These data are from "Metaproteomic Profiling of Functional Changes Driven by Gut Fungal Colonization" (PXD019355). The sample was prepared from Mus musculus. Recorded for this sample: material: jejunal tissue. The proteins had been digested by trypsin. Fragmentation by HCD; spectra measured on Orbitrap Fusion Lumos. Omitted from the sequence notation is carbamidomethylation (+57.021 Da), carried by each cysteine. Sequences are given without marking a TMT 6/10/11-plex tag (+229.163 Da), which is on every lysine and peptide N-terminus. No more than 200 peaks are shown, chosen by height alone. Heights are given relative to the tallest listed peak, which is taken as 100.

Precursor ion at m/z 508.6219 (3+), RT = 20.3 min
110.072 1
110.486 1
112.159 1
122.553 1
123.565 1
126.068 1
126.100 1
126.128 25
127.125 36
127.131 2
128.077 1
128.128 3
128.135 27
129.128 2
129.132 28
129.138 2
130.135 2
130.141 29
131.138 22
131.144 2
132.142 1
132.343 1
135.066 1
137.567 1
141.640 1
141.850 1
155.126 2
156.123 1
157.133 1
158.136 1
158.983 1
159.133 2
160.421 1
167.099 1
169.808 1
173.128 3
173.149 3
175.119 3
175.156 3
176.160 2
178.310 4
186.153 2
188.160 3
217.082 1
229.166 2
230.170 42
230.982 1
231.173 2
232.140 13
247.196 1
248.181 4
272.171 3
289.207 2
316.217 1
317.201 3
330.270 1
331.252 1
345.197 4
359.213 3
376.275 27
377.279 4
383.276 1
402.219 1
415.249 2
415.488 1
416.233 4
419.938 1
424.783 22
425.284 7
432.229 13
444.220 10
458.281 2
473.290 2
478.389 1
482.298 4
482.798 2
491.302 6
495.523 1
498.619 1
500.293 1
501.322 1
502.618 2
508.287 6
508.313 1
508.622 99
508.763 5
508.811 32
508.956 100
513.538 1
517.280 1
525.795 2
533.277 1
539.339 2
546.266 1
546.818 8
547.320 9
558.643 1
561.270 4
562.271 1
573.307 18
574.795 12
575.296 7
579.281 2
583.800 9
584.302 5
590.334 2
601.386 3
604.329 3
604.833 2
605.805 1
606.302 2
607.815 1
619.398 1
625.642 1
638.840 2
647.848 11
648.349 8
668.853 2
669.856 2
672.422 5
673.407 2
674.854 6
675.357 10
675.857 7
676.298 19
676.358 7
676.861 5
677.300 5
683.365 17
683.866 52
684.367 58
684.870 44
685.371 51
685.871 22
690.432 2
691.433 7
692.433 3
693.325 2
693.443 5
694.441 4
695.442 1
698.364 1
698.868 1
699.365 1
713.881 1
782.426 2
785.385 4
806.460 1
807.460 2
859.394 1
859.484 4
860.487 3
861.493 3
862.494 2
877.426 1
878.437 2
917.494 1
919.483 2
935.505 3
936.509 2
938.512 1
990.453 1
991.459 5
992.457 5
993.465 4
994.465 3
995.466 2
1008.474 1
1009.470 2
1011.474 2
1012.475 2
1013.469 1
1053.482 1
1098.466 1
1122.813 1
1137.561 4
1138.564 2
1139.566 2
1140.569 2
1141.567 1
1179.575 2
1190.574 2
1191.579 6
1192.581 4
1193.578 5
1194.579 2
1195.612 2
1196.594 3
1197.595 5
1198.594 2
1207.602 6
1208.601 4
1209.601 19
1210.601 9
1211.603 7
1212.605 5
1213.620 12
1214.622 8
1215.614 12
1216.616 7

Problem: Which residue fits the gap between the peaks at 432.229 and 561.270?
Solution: Gap of 129.041 observed, consistent with residue mass 129.043 for glutamate (E).

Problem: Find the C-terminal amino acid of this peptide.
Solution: Lysine, symbol K.

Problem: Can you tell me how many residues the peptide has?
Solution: 7 residues long.

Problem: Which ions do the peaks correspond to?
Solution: 376.275 -> y1; 491.302 -> y2; 424.783 -> y3++; 482.298 -> y4++; 546.818 -> y5++; 604.329 -> y6++; 317.201 -> b1; 432.229 -> b2; 561.270 -> b3; 676.298 -> b4; 517.280 -> b5++; 574.795 -> b6++; 473.290 -> y2-H2O; 289.207 -> a1; 533.277 -> a3; 502.618 -> p-H2O+++; 508.622 -> p+++; 230.170 -> intact tag; 126.128 -> reporter ion; 127.125 -> reporter ion; 127.131 -> reporter ion; 128.128 -> reporter ion; 128.135 -> reporter ion; 129.128 -> reporter ion; 129.132 -> reporter ion; 129.138 -> reporter ion; 130.135 -> reporter ion; 130.141 -> reporter ion; 131.138 -> reporter ion; 131.144 -> reporter ion; 132.142 -> reporter ion 13C; 231.173 -> intact tag 13C; 377.279 -> y1 13C; 425.284 -> y3++ 13C; 482.798 -> y4++ 13C; 508.956 -> p+++ 13C; 547.320 -> y5++ 13C; 562.271 -> b3 13C; 575.296 -> b6++ 13C; 604.833 -> y6++ 13C; 677.300 -> b4 13C

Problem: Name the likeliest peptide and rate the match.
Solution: SDEDKDK
Estimated confidence: 99%
Other candidates: -

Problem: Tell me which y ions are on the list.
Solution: y1, y2, y3, y4, y5 and y6.

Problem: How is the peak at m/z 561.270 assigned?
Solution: The ion at m/z 561.270 is b3, corresponding to the first 3 residues (SDE), charge 1+.

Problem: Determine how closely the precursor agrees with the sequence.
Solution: The m/z calculates to 508.6222, so the error is -0.6 ppm.